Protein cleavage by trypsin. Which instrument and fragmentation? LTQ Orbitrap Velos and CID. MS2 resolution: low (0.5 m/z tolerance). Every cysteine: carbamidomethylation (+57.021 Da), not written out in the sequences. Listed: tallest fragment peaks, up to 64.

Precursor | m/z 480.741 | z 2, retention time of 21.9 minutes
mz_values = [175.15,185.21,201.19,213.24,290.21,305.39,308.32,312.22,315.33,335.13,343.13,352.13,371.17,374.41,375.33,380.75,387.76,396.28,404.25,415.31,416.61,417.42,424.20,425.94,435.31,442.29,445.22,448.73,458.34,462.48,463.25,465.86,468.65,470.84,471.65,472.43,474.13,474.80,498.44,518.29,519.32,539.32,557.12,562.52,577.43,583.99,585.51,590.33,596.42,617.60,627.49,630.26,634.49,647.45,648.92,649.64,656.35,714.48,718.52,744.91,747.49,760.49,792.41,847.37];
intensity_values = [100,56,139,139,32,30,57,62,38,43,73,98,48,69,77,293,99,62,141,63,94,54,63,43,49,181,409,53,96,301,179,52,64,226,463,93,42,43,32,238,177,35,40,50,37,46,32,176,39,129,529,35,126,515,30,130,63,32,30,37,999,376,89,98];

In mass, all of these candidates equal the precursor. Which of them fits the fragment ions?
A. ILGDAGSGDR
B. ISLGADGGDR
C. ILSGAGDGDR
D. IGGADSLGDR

Choice B (ISLGADGGDR). A count of matched b and y ions gives 5 for A, 14 for B, 10 for C and 4 for D.

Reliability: almost certain
Identified fragments: 647.45 (y7), 471.65 (precursor-H2O++), 760.49 (y8), 380.75 (y8++), 442.29 (b5), 519.32 (y5), 590.33 (y6), 404.25 (y4), 201.19 (b2), 175.15 (y1), 847.37 (y9), 596.42 (b7-H2O), 630.26 (y7-NH3), 539.32 (b6-H2O), 290.21 (y2)